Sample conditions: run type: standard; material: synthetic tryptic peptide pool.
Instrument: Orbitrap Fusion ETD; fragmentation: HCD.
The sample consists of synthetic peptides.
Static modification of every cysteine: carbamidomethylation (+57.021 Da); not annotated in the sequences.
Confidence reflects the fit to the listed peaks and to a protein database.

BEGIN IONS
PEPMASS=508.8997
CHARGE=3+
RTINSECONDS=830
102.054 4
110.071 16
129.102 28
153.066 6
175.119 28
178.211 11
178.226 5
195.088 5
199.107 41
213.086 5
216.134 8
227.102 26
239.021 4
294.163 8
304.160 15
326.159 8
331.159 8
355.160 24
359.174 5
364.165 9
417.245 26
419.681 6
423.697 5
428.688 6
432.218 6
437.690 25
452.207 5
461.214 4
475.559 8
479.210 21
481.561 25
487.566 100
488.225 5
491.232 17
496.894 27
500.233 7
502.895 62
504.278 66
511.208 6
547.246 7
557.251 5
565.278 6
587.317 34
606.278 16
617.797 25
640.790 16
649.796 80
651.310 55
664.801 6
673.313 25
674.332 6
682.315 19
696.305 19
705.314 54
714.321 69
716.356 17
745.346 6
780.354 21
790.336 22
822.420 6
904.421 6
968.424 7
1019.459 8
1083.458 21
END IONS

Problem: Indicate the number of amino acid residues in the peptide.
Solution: 13 residues.

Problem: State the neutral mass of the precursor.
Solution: Subtract 1.00728 from the m/z and multiply the result by 3: 1523.677 Da.

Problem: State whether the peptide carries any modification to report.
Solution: Yes. Modification list: oxidation on M9.

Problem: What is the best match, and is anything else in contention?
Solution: PESKDSTEM(ox)SLER - 99%

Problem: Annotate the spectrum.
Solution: E immonium = 102.054 | y1 = 175.119 | a2 = 199.107 | int. SK = 216.134 | b2 = 227.102 | y5-CH4SO++ = 294.163 | y2 = 304.160 | y5++ = 326.159 | int. SKD = 331.159 | b7-H2O++ = 364.165 | y3 = 417.245 | b8-H2O++ = 428.688 | b8++ = 437.690 | precursor-CH4SO+++ = 487.566 | precursor-H2O+++ = 502.895 | y4 = 504.278 | b9++ = 511.208 | b5 = 557.251 | y5-CH4SO = 587.317 | y10++ = 606.278 | y11-CH4SO++ = 617.797 | y11-H2O++ = 640.790 | y11++ = 649.796 | y5 = 651.310 | y12-CH4SO++ = 682.315 | y12-H2O++ = 705.314 | y12++ = 714.321 | y6-CH4SO = 716.356 | y6 = 780.354 | y8-CH4SO = 904.421 | y8 = 968.424 | y9-CH4SO = 1019.459 | y9 = 1083.458

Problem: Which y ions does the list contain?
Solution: y1, y2, y3, y4, y5, y6, y8, y9, y10, y11 and y12.